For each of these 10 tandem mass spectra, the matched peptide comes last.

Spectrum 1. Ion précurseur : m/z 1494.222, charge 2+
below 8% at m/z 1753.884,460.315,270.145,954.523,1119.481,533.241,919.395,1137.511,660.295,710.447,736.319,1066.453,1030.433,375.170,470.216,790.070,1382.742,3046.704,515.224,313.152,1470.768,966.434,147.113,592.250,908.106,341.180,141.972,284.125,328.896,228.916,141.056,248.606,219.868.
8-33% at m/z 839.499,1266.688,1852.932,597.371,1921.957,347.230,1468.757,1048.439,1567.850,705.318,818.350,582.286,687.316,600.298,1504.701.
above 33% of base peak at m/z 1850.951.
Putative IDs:
  TASASC[+71.0371]LMTEAPGEVSDAQLDELHLSIK	90%
Ions assigned:
1850.95 → y17
839.50 → y7
1266.69 → y11
597.37 → y5
1921.96 → y18
347.23 → y3
1468.76 → y13
1048.44 → b10-H2O
1567.85 → y14
705.32 → b7
818.35 → b8-H2O
687.32 → b7-H2O
1753.88 → y16
460.32 → y4
954.52 → y8
1119.48 → b11-H2O
919.40 → b9-H2O
1137.51 → b11
710.45 → y6
1066.45 → b10
375.17 → internal-SC[+71.0371]L
313.15 → b4-H2O
147.11 → y1
592.25 → b6
284.13 → internal-PGE

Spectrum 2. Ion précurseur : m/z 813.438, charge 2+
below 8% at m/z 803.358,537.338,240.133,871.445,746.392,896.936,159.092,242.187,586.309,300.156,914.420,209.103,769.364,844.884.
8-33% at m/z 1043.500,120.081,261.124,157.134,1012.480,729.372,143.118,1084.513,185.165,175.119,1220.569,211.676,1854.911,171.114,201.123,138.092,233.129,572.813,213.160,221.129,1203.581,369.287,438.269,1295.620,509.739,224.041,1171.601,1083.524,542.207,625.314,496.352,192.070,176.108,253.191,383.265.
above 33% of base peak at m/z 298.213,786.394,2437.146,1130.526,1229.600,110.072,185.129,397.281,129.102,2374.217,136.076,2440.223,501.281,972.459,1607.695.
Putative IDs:
  AIIVKEDPFQYFR	90%
Cleavages seen: 5 of 12
Ions assigned:
298.21 → b3
1229.60 → y9
185.13 → b2
397.28 → b4
136.08 → imm. Y
972.46 → y7
120.08 → imm. F
157.13 → a2
175.12 → y1
369.29 → a4

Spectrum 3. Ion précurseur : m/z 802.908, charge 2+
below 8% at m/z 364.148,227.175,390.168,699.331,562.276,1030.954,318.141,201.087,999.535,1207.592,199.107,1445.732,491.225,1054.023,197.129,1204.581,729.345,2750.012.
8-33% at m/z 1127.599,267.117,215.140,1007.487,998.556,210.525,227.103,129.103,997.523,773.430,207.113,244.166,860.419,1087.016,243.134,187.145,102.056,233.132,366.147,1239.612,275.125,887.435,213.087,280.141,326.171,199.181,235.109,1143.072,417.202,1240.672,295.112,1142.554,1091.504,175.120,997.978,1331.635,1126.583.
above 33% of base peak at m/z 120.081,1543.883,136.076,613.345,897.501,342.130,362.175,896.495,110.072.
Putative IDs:
  TISVIGM(ox)PMDLGQAR	90%
Cleavages seen: 5 of 14
Ions assigned:
215.14 → b2
187.15 → a2
887.44 → y8
1091.50 → y10
175.12 → y1
197.13 → b2-H2O
1204.58 → y11

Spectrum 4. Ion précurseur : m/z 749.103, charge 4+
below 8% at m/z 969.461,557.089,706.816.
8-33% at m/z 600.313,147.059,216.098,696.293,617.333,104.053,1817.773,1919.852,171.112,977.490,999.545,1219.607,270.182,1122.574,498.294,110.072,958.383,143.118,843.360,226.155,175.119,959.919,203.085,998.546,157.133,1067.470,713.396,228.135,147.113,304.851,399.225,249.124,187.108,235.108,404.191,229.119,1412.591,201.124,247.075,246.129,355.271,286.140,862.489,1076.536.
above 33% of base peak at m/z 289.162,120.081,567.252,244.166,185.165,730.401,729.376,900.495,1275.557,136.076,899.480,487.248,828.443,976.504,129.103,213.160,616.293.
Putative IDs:
  KLFNNLMDVTYNQHGFLDFEYDNR	99%
Cleavages seen: 13 of 23
Ions assigned:
289.16 → y2
120.08 → imm. F
567.25 → y4
1275.56 → y10
136.08 → imm. Y
976.50 → b8
600.31 → b5-NH3
696.29 → y5
617.33 → b5
104.05 → imm. M
1817.77 → y14
110.07 → imm. H
958.38 → y7
843.36 → y6
175.12 → y1
959.92 → y15^2
713.40 → b6-NH3
404.19 → y3
706.82 → y11^2

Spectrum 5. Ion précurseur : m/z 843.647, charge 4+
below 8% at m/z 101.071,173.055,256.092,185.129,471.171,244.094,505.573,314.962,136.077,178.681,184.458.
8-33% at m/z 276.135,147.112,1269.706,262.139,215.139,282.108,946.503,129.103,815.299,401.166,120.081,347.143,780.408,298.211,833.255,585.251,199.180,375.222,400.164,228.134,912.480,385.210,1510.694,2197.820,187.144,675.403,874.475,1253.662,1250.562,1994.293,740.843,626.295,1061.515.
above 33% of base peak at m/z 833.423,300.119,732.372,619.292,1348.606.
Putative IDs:
  IIEHC[+71.0371]LSQDGTELTPSDLGDDDLTLDELDK	90%
Ions assigned:
833.42 → y7
300.12 → internal-PSD
732.37 → y6
619.29 → y5
1348.61 → y12
147.11 → y1
262.14 → y2
215.14 → internal-LT
282.11 → internal-PSD-H2O
946.50 → y8
129.10 → y1-H2O
401.17 → internal-TPSD
780.41 → b6
585.25 → internal-PSDLGD
199.18 → a2
375.22 → y3
1510.69 → b13
187.14 → internal-LT-CO
1250.56 → b11-H2O
101.07 → imm. Q
173.06 → internal-DG

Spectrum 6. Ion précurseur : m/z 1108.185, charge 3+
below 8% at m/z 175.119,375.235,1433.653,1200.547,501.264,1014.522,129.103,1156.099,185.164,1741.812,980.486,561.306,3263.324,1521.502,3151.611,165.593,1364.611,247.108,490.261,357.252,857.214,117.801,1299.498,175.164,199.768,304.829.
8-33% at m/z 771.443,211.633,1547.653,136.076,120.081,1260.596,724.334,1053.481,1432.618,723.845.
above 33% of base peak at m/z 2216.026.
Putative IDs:
  TGANEHGTITAFYTVLVDGDDMNEPIADTVR	90%
Cleavages seen: 12 of 30
Ions assigned:
771.44 → y7
1547.65 → y14
136.08 → imm. Y
120.08 → imm. F
1260.60 → y11
724.33 → b14-NH3^2
1053.48 → b11
1432.62 → y13
723.85 → b14-H2O^2
175.12 → y1
375.24 → y3
1200.55 → b12
1014.52 → y9
1741.81 → y16-H2O
980.49 → y18^2
561.31 → y5
490.26 → y4

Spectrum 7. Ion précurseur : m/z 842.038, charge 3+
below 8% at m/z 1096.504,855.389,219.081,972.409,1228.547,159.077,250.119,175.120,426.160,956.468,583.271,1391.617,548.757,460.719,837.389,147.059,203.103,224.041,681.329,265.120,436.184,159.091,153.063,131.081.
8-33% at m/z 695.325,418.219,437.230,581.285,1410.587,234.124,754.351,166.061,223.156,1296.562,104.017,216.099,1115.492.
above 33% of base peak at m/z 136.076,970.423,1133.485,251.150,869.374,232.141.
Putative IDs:
  LHWSTETTGTNYYTC[+71.0371]NYWGR	90%
Ions assigned:
136.08 → imm. Y
970.42 → y7
1133.49 → y8
251.15 → b2
869.37 → y6
232.14 → y2
695.33 → y5
418.22 → y3
437.23 → b3
581.29 → y4
1410.59 → y10
754.35 → b6
223.16 → a2
1296.56 → y9
216.10 → internal-TN
1115.49 → y8-H2O
1096.50 → b10-H2O
855.39 → b7
972.41 → b16^2
1228.55 → b11
159.08 → internal-TG
175.12 → y1
1391.62 → b12
548.76 → b10-H2O^2
837.39 → b7-H2O
203.10 → internal-TT
265.12 → internal-YT
436.18 → internal-GTNY
159.09 → imm. W
131.08 → internal-TG-CO

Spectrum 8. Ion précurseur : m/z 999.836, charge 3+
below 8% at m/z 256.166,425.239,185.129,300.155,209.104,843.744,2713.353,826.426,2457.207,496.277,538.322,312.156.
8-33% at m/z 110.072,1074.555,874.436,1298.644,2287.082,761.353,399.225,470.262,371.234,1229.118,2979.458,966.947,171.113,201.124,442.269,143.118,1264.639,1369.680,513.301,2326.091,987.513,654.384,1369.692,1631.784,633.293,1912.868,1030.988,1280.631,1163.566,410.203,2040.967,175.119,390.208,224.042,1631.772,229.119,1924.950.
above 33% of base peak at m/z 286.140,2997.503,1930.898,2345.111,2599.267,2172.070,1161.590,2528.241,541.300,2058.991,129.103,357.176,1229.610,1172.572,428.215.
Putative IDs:
  GLDIAALGDIKPSDFDAHSSLIQNETNR	99%
Cleavages seen: 21 of 27
Ions assigned:
286.14 → b3
2997.50 → p
1930.90 → y17
2599.27 → y24
2172.07 → y19
1161.59 → y10
2528.24 → y23
541.30 → b6
2058.99 → y18
357.18 → internal-ALGD
1229.61 → y22^2 M+1
1172.57 → y21^2
428.22 → internal-KPSD
110.07 → imm. H
1074.56 → y9
874.44 → y7
1298.64 → y11
2287.08 → y20
761.35 → y6
399.23 → b4
470.26 → b5
1229.12 → y22^2
171.11 → b2
201.12 → internal-SL
442.27 → a5
143.12 → a2
1264.64 → y23^2
1369.68 → y12
513.30 → a6
2326.09 → y21-H2O
987.51 → y8
654.38 → b7
633.29 → y5
1912.87 → y17-H2O
1280.63 → y11-H2O
1163.57 → y21-H2O^2
2040.97 → y18-H2O
175.12 → y1
390.21 → y3
1631.77 → y14
229.12 → internal-LD
256.17 → internal-IAA
185.13 → internal-IA
300.16 → internal-DIA
209.10 → internal-AH
826.43 → b9
2457.21 → y22

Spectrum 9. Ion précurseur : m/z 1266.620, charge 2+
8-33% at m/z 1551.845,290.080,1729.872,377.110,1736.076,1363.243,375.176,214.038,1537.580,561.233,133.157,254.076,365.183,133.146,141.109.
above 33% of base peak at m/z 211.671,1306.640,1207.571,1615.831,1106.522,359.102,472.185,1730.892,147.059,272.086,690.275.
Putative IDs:
  DC[+71.0371]SIAEINPLVVTGDGNVM[+15.9949]ALDAK	90%
Ions assigned:
1306.64 → y13
1207.57 → y12
1615.83 → y16
1106.52 → y11
359.10 → b3-H2O
472.19 → b4-H2O
690.28 → b6
1551.85 → y16-CH4SO
290.08 → b2
1729.87 → y17
377.11 → b3
561.23 → b5

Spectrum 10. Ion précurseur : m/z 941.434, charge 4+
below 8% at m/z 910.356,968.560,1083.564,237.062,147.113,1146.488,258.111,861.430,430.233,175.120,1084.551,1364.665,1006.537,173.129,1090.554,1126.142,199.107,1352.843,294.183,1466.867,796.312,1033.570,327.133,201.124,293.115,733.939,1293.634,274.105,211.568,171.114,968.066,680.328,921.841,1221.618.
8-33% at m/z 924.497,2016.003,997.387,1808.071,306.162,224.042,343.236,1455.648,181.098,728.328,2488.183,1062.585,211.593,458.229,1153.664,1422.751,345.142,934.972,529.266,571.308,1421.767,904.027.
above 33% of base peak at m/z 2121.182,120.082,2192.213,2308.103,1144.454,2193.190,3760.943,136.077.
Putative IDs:
  LETGGKRPEDPELQNGFFYEPTIFSNC[+71.0371]NSDMR	90%
Ions assigned:
120.08 → imm. F
2308.10 → b20
1144.45 → y9
136.08 → imm. Y
2016.00 → b18
997.39 → y8
306.16 → y2
1455.65 → y12
728.33 → y12^2
2488.18 → b22-H2O
458.23 → b5
345.14 → internal-ETGG
934.97 → b17^2
910.36 → y7
1083.56 → b10
861.43 → b16^2
430.23 → a5
175.12 → y1
796.31 → y6

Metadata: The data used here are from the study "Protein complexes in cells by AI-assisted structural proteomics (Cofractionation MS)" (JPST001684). Species sampled: Bacillus subtilis subsp. subtilis str. 168. The protease here was trypsin. The experiment used Q Exactive as its mass spectrometer.